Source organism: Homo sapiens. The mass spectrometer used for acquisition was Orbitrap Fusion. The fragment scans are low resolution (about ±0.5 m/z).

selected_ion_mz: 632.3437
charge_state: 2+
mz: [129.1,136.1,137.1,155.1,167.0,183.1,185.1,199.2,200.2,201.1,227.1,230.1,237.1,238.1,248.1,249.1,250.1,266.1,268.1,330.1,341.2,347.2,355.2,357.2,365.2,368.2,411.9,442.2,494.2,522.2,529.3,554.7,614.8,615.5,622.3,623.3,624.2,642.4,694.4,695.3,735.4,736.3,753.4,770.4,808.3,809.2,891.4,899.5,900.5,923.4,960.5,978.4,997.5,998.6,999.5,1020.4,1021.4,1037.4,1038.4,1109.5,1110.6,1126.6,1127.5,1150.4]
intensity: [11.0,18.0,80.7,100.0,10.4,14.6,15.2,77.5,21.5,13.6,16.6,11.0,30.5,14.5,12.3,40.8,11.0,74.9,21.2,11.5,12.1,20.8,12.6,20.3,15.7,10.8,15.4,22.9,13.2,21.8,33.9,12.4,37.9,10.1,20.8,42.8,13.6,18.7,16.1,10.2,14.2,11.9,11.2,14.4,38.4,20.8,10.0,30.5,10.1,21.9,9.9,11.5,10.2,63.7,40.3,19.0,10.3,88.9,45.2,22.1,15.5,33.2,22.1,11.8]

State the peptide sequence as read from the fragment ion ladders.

A neutral mass of 1262.673 Da follows from the precursor at m/z 632.3437 with charge 2+.

y series, C-terminal residue first, counted from water plus a proton (19.018):
y(n) 155.1: +136.1 = a gap that this step does not resolve
y(n) 268.1: +113.0 = L/I
y(n) 355.2: +87.1 = S
y(n) 442.2: +87.0 = S
y(n) 529.3: +87.1 = S
y(n) 642.4: +113.1 = L/I
y(n) 770.4: +128.0 = K/Q
y(n) 899.5: +129.1 = E
y(n) 998.6: +99.1 = V
y(n) 1126.6: +128.0 = K/Q
Delta mass, final y ion to intact peptide (MH+): 137.1 = H

In the b series, reading runs from the N-terminus and begins at a proton (1.007):
b2 266.1: +265.1 = tentatively H + K/Q, order unknown
b3 365.2: +99.1 = V
b4 494.2: +129.0 = E
b5 622.3: +128.1 = K/Q
b6 735.4: +113.1 = L/I
b(n) 1109.5: +374.1 = a gap that this step does not resolve
How far from the last b ion to MH+ minus water? 136.2 = a gap that this step does not resolve

The steps fix H(K/Q)VE(K/Q)LSSSL{136.1}, where a mass stands for residues that they leave open. Mass does not tell L from I, so L stands for either.

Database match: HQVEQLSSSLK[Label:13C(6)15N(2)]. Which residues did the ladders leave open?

136.1: K[Label:13C(6)15N(2)], 136.109 by calculation
Whole peptide: calculated 1262.671 Da, measured 1262.673.

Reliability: 0.99
Ions assigned:
| m/z | ion |
|---|---|
| 155.1 | y1 |
| 268.1 | y2 |
| 355.2 | y3 |
| 442.2 | y4 |
| 529.3 | y5 |
| 642.4 | y6 |
| 770.4 | y7 |
| 899.5 | y8 |
| 998.6 | y9 |
| 1126.6 | y10 |
| 266.1 | b2 |
| 365.2 | b3 |
| 494.2 | b4 |
| 622.3 | b5 |
| 735.4 | b6 |
| 368.2 | b6++ |
| 411.9 | b7++ |
| 1109.5 | b10 |
| 137.1 | y1-H2O |
| 248.1 | b2-H2O |
| 249.1 | b2-NH3 |
| 347.2 | b3-H2O |
| 891.4 | b8-H2O |
| 978.4 | b9-H2O |
| 623.3 | prec-H2O++ |
| 900.5 | y8 iso1 |
| 999.5 | y9 iso1 |
| 1110.6 | b10 iso1 |
| 1127.5 | y10 iso1 |